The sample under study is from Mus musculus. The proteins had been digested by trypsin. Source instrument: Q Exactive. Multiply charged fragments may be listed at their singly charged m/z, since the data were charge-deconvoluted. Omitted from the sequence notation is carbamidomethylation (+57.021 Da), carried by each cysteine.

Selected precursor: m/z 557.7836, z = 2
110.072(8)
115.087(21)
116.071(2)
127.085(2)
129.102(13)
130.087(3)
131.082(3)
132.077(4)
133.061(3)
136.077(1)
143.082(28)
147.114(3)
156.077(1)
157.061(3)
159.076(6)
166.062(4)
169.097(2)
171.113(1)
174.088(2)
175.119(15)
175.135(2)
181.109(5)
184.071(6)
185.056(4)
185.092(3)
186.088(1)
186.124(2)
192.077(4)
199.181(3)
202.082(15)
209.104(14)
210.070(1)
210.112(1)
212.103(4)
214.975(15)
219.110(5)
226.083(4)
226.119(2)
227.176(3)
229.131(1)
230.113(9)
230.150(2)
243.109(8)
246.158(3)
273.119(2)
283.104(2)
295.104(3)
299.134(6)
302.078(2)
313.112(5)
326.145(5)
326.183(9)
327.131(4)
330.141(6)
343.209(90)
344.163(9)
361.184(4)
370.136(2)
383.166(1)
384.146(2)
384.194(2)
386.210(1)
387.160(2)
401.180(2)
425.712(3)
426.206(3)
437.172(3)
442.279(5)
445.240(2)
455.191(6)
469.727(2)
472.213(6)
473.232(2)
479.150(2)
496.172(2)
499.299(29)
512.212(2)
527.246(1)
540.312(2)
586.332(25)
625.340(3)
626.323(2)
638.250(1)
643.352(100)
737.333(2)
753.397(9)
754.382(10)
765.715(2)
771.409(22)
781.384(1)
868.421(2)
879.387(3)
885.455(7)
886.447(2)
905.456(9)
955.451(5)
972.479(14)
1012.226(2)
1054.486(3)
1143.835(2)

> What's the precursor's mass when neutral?
Take the m/z, subtract 1.00728, multiply what remains by 2, and you get 1113.553 Da.

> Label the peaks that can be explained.
175.12  y1 +R
246.16  y2 +A
343.21  y3 +P
442.28  y4 +V
499.30  y5 +G
586.33  y6 +S
643.35  y7 +G
771.41  y8 +Q
386.21  y8(2+)
885.46  y9 +N
972.48  y10 +S
143.08  b2 +AA
230.11  b3 +S
472.21  b5 +NQ
229.13  y2-NH3
326.18  y3-NH3
625.34  y7-H2O
626.32  y7-NH3
753.40  y8-H2O
754.38  y8-NH3
868.42  y9-NH3
955.45  y10-NH3
212.10  b3-H2O
326.15  b4-H2O
327.13  b4-NH3
455.19  b5-NH3
512.21  b6-NH3
115.09  a2
131.08  int(AS-CO)
159.08  int(AS)
169.10  int(PA)
174.09  int(SN-CO)
184.07  int(SN-H2O)
186.09  int(QG)
202.08  int(SN)
243.11  int(NQ)
273.12  int(ASN)
330.14  int(SNQ)
387.16  int(SNQG)
401.18  int(ASNQ)

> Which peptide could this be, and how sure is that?
AASNQGSGVPAR 99%

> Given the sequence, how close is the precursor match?
The m/z calculates to 557.7836, so the error is 0.0 ppm.

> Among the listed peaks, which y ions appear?
y1, y2, y3, y4, y5, y6, y7, y8, y9 and y10.